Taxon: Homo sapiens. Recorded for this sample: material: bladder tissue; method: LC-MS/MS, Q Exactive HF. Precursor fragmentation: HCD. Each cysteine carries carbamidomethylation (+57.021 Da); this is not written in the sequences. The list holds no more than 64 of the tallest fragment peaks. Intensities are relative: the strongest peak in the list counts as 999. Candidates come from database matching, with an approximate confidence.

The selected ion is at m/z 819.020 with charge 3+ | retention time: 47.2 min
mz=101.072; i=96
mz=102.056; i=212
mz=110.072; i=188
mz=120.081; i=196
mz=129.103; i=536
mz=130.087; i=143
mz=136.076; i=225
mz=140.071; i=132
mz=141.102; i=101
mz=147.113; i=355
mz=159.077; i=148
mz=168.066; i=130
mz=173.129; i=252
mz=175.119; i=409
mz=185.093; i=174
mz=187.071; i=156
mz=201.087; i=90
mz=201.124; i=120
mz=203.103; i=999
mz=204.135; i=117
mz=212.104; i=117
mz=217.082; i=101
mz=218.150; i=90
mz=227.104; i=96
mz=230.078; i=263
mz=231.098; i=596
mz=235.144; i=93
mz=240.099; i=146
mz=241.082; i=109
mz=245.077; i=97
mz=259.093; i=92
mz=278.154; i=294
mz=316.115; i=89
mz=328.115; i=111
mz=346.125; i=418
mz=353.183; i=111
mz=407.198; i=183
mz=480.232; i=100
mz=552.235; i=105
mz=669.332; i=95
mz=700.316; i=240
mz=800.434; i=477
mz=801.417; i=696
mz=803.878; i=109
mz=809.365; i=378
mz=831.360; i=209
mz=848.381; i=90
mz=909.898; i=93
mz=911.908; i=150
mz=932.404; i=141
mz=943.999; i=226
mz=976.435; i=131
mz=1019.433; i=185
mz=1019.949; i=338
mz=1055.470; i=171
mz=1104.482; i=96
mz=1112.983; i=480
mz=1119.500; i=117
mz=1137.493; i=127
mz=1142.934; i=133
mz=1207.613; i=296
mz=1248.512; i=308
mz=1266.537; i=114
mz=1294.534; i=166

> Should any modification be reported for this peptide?
No modifications to list.

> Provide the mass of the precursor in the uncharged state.
In daltons, 2454.038, from (m/z − 1.00728) × 3.

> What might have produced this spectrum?
#1 TEDASETDLAKHDEEDYVEMK (high, 99%)

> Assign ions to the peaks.
* 203.10 = a2
* 231.10 = b2
* 129.10 = y1-H2O
* 1112.98 = y19^2
* 346.13 = b3
* 147.11 = y1
* 1019.95 = y17^2
* 278.15 = y2
* 136.08 = immonium Y
* 102.06 = immonium E
* 110.07 = immonium H
* 407.20 = y3
* 1055.47 = y18^2
* 1294.53 = y10
* 911.91 = y15^2
* 130.09 = y1-NH3
* 976.44 = y16^2
* 328.12 = b3-H2O
* 803.88 = y13^2
* 669.33 = y5
* 316.12 = internal-EDA

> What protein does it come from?
Sin3 histone deacetylase corepressor complex component SDS3 (SUDS3, Q9H7L9), residues 49 to 69.